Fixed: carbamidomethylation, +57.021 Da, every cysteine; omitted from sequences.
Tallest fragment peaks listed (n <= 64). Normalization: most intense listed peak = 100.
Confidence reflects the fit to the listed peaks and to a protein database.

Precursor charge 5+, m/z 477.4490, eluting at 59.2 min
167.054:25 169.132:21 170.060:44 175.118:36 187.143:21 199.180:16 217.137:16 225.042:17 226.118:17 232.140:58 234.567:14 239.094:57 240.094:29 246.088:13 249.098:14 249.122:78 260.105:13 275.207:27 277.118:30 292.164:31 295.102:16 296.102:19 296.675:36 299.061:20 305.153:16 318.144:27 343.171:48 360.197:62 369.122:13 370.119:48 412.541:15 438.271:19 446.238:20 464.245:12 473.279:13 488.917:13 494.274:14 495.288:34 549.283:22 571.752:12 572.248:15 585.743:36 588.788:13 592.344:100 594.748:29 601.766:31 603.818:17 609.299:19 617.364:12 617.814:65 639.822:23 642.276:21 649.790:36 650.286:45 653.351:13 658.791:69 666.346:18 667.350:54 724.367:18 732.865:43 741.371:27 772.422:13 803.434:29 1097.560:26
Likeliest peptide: DKIHDVFLEHVMQQAPGYKK
Confidence in the match: 0.99
Formula: C108H167N29O30S | Precursor mass error: -2.9 ppm | Bonds covered: 10 of 19 | Source protein: Methylaspartate mutase (NITMOv2_3302, A0A0K2GFF6)
Annotated peaks:
226.118	b2-H2O
275.207	y2
296.675	y5(2+)
305.153	b5(2+)
318.144	int(PGY)
438.271	y3
446.238	int(PGYK)
488.917	b12(3+)
494.274	b4
495.288	y4
549.283	b9(2+)
592.344	y5
609.299	b5
617.814	b10(2+)
667.350	b11(2+)
732.865	b12(2+)
1097.560	b9

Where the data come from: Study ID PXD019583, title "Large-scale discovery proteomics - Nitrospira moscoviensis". Organism(s): Nitrospira moscoviensis. Sample conditions: run type: fraction series; strain: M-1; genome: NZ_CP011801.1; material: cells; medium: NOB mineral salts medium with nitrite; setting: membrane bioreactor, steady state; extract: soluble protein fraction, high pH reversed-phase fractionated; fraction: high pH fraction 6. Digestion enzyme: trypsin. Instrument | Q Exactive.